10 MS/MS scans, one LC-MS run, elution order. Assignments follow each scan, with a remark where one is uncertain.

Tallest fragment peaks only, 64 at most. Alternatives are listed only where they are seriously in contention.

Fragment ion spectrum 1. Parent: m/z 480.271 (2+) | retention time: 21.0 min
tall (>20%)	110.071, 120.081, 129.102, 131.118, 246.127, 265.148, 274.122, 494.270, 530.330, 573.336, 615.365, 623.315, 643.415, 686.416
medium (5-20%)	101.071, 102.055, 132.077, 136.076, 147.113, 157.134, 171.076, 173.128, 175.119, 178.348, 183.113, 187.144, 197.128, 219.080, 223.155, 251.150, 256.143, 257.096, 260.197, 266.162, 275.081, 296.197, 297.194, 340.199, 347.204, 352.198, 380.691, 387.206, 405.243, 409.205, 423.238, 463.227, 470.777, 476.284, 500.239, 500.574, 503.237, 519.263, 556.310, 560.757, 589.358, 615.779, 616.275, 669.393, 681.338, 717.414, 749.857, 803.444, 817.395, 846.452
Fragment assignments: 147.11 (y1 +K), 405.24 (y3 +K(carb)S), 476.28 (y4 +A), 573.34 (y5 +P), 686.42 (y6 +L), 846.45 (y7 +C(cam)), 274.12 (b2 +IC(cam)), 387.21 (b3 +L), 129.10 (y1-H2O), 556.31 (y5-NH3), 669.39 (y6-NH3), 246.13 (a2), 340.20 (int(PAK(carb)))
Sequence: IC(cam)LPAK(carb)SK - 0.90
Monoisotopic mass: 958.5270 Da; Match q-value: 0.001

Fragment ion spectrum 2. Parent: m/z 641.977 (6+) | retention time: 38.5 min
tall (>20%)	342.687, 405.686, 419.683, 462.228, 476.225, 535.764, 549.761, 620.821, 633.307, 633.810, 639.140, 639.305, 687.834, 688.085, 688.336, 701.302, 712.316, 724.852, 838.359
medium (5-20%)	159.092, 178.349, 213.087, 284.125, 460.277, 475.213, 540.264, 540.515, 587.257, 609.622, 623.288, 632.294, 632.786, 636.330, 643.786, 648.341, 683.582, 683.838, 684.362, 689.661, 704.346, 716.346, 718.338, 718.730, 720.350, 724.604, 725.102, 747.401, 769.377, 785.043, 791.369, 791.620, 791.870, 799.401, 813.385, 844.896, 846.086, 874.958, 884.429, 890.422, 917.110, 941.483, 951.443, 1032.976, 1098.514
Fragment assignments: 460.28 (y4), 684.36 (y6 +SH), 342.69 (y6²⁺), 799.40 (y7 +D), 643.79 (y11²⁺), 712.32 (y12²⁺ +H), 475.21 (y12³⁺), 890.42 (y16²⁺), 846.09 (y23³⁺), 884.43 (y24³⁺ +D), 587.26 (b4), 701.30 (b5 +N), 838.36 (b6 +H), 419.68 (b6²⁺), 951.44 (b7 +L), 476.23 (b7²⁺), 1098.51 (b8 +F), 549.76 (b8²⁺), 844.90 (b14²⁺), 284.13 (int(PDA)), 159.09 (imm(W))
Sequence: WRDENHLFPDAIGHHIQGVTVHDGEWDSHEAIK isolated at M+1 - 0.90
Monoisotopic mass: 3844.8095 Da; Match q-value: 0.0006; Species: Arabidopsis thaliana

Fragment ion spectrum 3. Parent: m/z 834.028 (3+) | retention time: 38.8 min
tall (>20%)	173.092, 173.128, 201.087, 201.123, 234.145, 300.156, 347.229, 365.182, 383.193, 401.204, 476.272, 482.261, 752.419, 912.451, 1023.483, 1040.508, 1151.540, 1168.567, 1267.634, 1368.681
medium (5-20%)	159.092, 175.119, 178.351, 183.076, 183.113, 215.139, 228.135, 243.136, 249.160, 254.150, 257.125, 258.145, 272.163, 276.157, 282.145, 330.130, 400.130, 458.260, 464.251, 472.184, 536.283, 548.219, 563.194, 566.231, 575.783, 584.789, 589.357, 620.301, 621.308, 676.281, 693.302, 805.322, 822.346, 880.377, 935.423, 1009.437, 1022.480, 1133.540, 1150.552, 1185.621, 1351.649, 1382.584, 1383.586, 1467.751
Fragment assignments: 175.12 (y1 +R), 536.28 (y4 +TPY), 880.38 (y7 +DND), 1382.58 (y11), 201.09 (b2 +AE), 330.13 (b3 +E), 183.08 (b2-H2O), 173.09 (a2), 1383.59 (y11 iso1)
Sequence: AEEIADDMNKMELEDNDTPYR isolated at M+1 - 0.75

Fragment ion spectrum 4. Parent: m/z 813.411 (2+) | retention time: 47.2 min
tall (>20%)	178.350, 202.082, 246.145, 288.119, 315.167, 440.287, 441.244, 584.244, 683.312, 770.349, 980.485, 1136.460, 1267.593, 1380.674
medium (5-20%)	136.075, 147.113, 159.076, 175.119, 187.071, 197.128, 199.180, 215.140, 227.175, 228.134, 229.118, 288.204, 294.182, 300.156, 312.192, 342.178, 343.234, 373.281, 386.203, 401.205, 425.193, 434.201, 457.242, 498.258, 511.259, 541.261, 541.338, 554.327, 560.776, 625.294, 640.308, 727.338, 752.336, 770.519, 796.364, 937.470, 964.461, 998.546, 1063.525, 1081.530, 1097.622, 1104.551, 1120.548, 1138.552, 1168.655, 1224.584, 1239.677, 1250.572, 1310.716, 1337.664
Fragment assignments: 246.15 (y2 +LN), 584.24 (b5), 683.31 (b6 +V), 770.35 (b7 +S), 434.20 (b8²⁺ +P), 980.49 (b9 +I), 1081.53 (b10 +T), 541.26 (b10²⁺), 1138.55 (b11 +G), 1267.59 (b12 +E), 1380.67 (b13 +I), 228.13 (y2-H2O), 229.12 (y2-NH3), 752.34 (b7-H2O), 425.19 (b8-H2O²⁺), 1063.53 (b10-H2O), 1120.55 (b11-H2O), 560.78 (b11-H2O²⁺), 1250.57 (b12-NH3), 625.29 (b12-H2O²⁺), 159.08 (int(TG)), 187.07 (int(GE)), 197.13 (int(IT-H2O)), 199.18 (int(IL-CO)), 215.14 (int(IT)), 227.18 (int(IL)), 288.12 (int(TGE)), 294.18 (int(PIT-H2O)), 300.16 (int(GEI)), 312.19 (int(PIT)), 401.21 (int(ITGE)), 498.26 (int(PITGE))
Sequence: (carb)-STSQHVSPITGEILN - 0.65

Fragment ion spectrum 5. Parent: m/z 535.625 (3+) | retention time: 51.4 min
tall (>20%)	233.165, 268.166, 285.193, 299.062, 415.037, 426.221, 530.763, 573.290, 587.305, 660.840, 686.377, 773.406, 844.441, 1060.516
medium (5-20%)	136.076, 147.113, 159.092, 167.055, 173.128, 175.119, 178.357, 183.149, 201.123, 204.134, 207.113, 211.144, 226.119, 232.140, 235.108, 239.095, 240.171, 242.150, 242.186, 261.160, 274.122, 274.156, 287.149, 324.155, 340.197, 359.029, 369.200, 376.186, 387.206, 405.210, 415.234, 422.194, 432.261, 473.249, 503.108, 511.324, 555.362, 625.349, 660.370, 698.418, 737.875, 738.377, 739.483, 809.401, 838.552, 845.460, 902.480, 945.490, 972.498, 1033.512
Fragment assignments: 175.12 (y1 +R), 232.14 (y2 +G), 369.20 (y3 +H), 426.22 (y4 +G), 573.29 (y5 +F), 287.15 (y5²⁺), 686.38 (y6 +I), 773.41 (y7 +S), 387.21 (y7²⁺), 844.44 (y8 +A), 945.49 (y9 +T), 473.25 (y9²⁺), 1060.52 (y10 +D), 530.76 (y10²⁺), 587.31 (y11²⁺ +I), 660.84 (y12²⁺ +F), 285.19 (b2 +(carb)-LK), 432.26 (b3 +F), 660.37 (b5 +ID), 268.17 (b2-NH3), 415.23 (b3-NH3), 173.13 (int(SI-CO)), 201.12 (int(SI)), 233.17 (int(FI-CO)), 261.16 (int(FI)), 376.19 (int(FID))
Sequence: (carb)-LKFIDTASIFGHGR - 0.45; alternatively LK(carb)FIDTASIFGHGR - 0.40

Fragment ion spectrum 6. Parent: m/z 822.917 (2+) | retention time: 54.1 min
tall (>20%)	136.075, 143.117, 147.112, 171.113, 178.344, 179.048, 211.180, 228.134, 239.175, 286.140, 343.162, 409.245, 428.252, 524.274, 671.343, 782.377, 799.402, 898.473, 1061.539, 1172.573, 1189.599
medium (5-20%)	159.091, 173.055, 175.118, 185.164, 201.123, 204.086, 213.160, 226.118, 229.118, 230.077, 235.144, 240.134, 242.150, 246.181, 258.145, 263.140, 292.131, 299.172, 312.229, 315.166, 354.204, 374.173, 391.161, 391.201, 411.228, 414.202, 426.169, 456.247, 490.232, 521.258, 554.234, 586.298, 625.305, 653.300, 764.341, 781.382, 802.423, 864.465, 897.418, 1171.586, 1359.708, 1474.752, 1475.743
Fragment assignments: 147.11 (y1 +K), 246.18 (y2 +V), 409.25 (y3 +Y), 524.27 (y4 +D), 671.34 (y5 +F), 799.40 (y6 +Q), 898.47 (y7 +V), 1061.54 (y8 +Y), 1189.60 (y9 +Q), 1359.71 (y11 +GI), 171.11 (b2 +GI), 286.14 (b3 +D), 343.16 (b4 +G), 456.25 (b5 +I), 781.38 (y6-H2O), 782.38 (y6-NH3), 1171.59 (y9-H2O), 1172.57 (y9-NH3), 586.30 (y9-H2O²⁺), 143.12 (a2), 258.15 (a3), 315.17 (a4), 428.25 (a5), 173.06 (int(DG)), 201.12 (int(ID-CO)), 228.13 (int(VQ)), 229.12 (int(ID)), 235.14 (int(YV-CO)), 242.15 (int(IQ)), 263.14 (int(YV)), 292.13 (int(QY)), 299.17 (int(GIQ)), 391.16 (int(QFD)), 391.20 (int(QYV)), 414.20 (int(DGIQ)), 426.17 (int(FDY)), 490.23 (int(VQFD)), 136.08 (imm(Y))
Sequence: GIDGIQYVQFDYVK - 0.99
Monoisotopic mass: 1643.8195 Da; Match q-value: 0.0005

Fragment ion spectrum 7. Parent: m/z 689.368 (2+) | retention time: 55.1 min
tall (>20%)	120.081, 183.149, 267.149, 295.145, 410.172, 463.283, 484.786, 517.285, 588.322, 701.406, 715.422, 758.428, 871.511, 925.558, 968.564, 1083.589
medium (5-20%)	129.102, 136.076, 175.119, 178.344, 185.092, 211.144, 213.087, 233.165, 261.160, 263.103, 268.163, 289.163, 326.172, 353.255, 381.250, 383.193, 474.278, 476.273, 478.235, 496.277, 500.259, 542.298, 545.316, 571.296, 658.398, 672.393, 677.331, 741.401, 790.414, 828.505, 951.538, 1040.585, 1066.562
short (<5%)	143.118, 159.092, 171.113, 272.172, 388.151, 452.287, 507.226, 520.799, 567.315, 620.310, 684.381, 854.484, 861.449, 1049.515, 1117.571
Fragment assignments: 175.12 (y1 +R), 289.16 (y2 +N), 517.29 (y4 +GK(carb)), 588.32 (y5 +A), 701.41 (y6 +L), 758.43 (y7 +G), 871.51 (y8 +L), 968.56 (y9 +P), 484.79 (y9²⁺), 1083.59 (y10 +D), 542.30 (y10²⁺), 295.15 (b2 +FF), 410.17 (b3 +D), 507.23 (b4 +P), 620.31 (b5 +L), 677.33 (b6 +G), 790.41 (b7 +L), 861.45 (b8 +A), 500.26 (y4-NH3), 571.30 (y5-NH3), 684.38 (y6-NH3), 741.40 (y7-NH3), 854.48 (y8-NH3), 951.54 (y9-NH3), 476.27 (y9-NH3²⁺), 1066.56 (y10-NH3), 267.15 (a2), 143.12 (int(LG-CO)), 171.11 (int(LG)), 183.15 (int(PL-CO)), 185.09 (int(DP-CO)), 211.14 (int(PL)), 213.09 (int(DP)), 263.10 (int(FD)), 326.17 (int(DPL)), 381.25 (int(PLGL)), 383.19 (int(DPLG)), 452.29 (int(PLGLA)), 120.08 (imm(F))
Sequence: FFDPLGLAGK(carb)NR - 0.85
Monoisotopic mass: 1376.7201 Da; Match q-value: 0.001

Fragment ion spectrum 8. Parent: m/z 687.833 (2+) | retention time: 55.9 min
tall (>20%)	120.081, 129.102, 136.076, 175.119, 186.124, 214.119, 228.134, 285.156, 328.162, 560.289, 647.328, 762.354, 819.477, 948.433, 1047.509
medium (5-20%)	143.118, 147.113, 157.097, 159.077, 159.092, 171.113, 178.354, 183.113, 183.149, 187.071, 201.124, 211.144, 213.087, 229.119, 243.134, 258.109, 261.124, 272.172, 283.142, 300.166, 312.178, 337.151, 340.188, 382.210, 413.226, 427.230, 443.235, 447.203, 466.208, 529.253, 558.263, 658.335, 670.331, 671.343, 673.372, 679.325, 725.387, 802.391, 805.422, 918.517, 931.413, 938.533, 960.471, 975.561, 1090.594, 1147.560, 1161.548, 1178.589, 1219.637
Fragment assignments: 175.12 (y1 +R), 312.18 (y2 +H), 413.23 (y3 +T), 560.29 (y4 +F), 647.33 (y5 +S), 762.35 (y6 +D), 948.43 (y7 +W), 1047.51 (y8 +V), 1161.55 (y9 +N), 214.12 (b2 +(carb)-GL), 328.16 (b3 +N), 427.23 (b4 +V), 931.41 (y7-NH3), 466.21 (y7-NH3²⁺), 186.12 (a2), 300.17 (a3), 679.33 (precursor-NH3²⁺), 228.13 (int(LN)), 120.08 (imm(F)), 159.09 (imm(W))
Sequence: (carb)-GLNVWDSFTHR - 0.90
Monoisotopic mass: 1373.6476 Da; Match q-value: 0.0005

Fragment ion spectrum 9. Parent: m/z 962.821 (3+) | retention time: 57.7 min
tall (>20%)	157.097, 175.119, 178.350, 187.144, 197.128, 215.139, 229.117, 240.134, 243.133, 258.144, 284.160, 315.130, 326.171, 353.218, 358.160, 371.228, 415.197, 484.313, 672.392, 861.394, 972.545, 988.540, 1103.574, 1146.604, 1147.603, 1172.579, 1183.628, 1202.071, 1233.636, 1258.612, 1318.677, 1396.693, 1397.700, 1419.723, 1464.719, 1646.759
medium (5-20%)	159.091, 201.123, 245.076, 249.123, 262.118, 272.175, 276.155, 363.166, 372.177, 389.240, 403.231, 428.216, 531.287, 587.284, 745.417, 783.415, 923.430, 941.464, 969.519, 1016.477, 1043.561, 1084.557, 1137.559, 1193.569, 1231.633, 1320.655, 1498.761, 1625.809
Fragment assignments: 276.16 (y2 +EK), 389.24 (y3 +I), 672.39 (y6 +PSV), 1043.56 (y9 +ENK), 1646.76 (y14), 1016.48 (y17²⁺ +QEK), 1137.56 (y19²⁺ +EL), 1202.07 (y20²⁺ +E), 1258.61 (y21²⁺ +L), 157.10 (b1 +(carb)-I), 258.14 (b2 +T), 371.23 (b3 +L), 484.31 (b4 +L), 1193.57 (y20-NH3²⁺), 240.13 (b2-H2O), 353.22 (b3-H2O), 284.16 (int(PSV)), 372.18 (int(LEE))
Sequence: (carb)-ITLLEELQEKTEEDEENKPSVIEK - 0.35

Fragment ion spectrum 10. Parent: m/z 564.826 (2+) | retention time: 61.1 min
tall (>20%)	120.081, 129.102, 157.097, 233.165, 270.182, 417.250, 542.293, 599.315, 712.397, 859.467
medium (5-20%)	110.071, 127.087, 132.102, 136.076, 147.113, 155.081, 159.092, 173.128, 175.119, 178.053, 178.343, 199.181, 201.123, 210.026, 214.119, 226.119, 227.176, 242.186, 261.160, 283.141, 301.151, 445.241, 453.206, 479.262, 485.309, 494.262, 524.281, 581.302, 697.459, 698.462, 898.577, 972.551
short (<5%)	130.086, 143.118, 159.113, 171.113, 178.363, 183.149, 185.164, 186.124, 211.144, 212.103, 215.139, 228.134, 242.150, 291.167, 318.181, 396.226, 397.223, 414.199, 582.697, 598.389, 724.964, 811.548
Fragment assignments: 147.11 (y1 +K), 291.17 (y3 +SG), 445.24 (y5 +PG), 542.29 (y6 +P), 599.32 (y7 +G), 712.40 (y8 +I), 859.47 (y9 +F), 972.55 (y10 +I), 157.10 (b1 +(carb)-L), 270.18 (b2 +I), 417.25 (b3 +F), 130.09 (y1-NH3), 186.12 (y2-H2O), 214.12 (y5-H2O²⁺), 524.28 (y6-H2O), 581.30 (y7-H2O), 129.10 (a1), 242.19 (a2), 127.09 (int(GP-CO)), 143.12 (int(IG-CO)), 155.08 (int(GP)), 171.11 (int(IG)), 233.17 (int(IF-CO)), 261.16 (int(IF)), 318.18 (int(FIG)), 120.08 (imm(F))
Sequence: (carb)-LIFIGPPGSGK - 0.90
Monoisotopic mass: 1127.6339 Da; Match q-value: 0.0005

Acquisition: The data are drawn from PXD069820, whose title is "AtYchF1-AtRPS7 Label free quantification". The material is from Arabidopsis thaliana. Proteolysis was carried out with trypsin. Tandem mass spectra were obtained on Orbitrap Fusion Lumos by means of HCD fragmentation.